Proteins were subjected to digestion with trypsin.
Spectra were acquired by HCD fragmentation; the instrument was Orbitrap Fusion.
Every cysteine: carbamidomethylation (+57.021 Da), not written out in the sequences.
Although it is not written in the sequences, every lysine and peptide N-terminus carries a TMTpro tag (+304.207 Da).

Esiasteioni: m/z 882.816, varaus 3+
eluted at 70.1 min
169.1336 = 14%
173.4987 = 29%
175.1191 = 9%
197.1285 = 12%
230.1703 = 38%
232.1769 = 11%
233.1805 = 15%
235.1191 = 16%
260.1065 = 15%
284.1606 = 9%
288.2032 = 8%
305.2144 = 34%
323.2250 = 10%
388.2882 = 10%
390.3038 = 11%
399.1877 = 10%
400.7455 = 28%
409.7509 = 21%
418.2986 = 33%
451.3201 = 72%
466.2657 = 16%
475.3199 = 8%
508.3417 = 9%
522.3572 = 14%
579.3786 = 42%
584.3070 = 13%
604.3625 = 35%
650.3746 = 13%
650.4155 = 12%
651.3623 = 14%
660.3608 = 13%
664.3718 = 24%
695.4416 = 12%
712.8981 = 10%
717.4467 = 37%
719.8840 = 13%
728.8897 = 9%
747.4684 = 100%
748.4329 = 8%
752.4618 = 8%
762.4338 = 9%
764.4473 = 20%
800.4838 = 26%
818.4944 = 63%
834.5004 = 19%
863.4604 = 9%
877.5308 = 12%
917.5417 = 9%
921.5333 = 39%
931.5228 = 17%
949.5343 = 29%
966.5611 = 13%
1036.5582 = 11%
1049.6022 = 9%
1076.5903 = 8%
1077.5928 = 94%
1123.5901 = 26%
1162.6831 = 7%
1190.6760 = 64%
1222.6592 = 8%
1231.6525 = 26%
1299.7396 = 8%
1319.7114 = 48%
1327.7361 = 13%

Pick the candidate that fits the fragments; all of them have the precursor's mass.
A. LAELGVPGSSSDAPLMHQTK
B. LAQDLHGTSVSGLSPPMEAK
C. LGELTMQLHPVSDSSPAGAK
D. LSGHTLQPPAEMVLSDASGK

(C)

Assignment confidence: 99%
Peak identities: 747.4684 y_5 | 1077.5928 b_7 | 451.3201 y_1 | 1190.6760 b_8 | 818.4944 b_5 | 1319.7114 y_11 | 579.3786 y_3 | 921.5333 y_7 | 717.4467 b_4 | 604.3625 b_3 | 305.2144 cleaved tag | 418.2986 b_1 | 949.5343 b_6 | 800.4838 b_5-H2O | 1123.5901 y_9 | 664.3718 b_9++ | 834.5004 y_6 | 931.5228 b_6-H2O | 235.1191 HP internal | 260.1065 MQ internal | 169.1336 PV-CO internal | 522.3572 y_2 | 1327.7361 b_9 | 719.8840 y_12-H2O++ | 660.3608 y_11++ | 197.1285 PV internal | 650.4155 y_4 | 1036.5582 y_8 | 390.3038 a_1 | 712.8981 b_10++ | 399.1877 PVSD internal | 762.4338 b_11++ | 1049.6022 a_7 | 728.8897 y_12++ | 863.4604 b_13++ | 284.1606 PVS internal | 1299.7396 a_9 | 1222.6592 y_10 | 475.3199 b_2 | 1162.6831 a_8